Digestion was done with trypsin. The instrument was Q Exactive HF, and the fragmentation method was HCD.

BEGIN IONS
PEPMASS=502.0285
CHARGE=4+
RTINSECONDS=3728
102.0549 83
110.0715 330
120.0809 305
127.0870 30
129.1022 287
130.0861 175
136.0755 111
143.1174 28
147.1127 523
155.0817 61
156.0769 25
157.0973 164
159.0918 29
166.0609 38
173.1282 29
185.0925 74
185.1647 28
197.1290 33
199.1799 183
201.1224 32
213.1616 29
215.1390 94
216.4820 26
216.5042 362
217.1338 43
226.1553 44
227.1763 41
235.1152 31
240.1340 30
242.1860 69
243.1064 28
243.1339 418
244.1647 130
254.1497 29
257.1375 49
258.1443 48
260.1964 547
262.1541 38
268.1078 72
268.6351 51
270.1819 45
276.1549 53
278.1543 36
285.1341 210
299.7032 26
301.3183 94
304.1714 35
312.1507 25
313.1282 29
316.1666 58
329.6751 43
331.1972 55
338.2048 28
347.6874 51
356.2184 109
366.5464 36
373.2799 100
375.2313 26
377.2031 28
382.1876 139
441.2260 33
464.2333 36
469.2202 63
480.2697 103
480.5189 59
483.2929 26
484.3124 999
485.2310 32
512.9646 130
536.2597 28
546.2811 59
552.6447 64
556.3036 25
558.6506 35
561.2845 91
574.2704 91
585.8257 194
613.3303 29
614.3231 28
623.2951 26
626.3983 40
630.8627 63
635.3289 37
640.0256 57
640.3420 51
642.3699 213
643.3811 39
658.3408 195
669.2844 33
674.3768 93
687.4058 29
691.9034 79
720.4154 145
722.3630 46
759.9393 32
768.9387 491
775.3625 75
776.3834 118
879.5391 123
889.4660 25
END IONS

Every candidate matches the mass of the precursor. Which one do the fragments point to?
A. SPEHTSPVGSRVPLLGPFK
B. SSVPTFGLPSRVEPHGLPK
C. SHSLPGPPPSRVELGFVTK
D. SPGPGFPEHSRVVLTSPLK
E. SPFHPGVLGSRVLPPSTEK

Answer: E
b and y ions matched in the spectrum: 3 for A, 3 for B, 2 for C, 5 for D and 22 for E.

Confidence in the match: secure, 99%
Annotated peaks:
102.0549,E immonium
110.0715,H immonium
120.0809,F immonium
129.1022,y1-H2O
130.0861,y1-NH3
147.1127,y1
157.0973,a2
185.0925,b2
235.1152,b4++
254.1497,internal PGV
258.1443,y2-H2O
270.1819,internal GVL
276.1549,y2
312.1507,b6++
329.6751,y6++
377.2031,y3
382.1876,internal PFH
441.2260,a4
464.2333,y4
469.2202,b4
480.2697,y18++++
480.5189,y18++++ 13C
512.9646,y15+++
536.2597,internal PFHPG
558.6506,y16+++
561.2845,y5
585.8257,y11++
623.2951,b6
635.3289,internal PFHPGV
640.0256,y18+++
642.3699,y12++
658.3408,y6
674.3768,b13++
691.9034,y13++
720.4154,y14++
722.3630,b7
759.9393,y15-H2O++
768.9387,y15++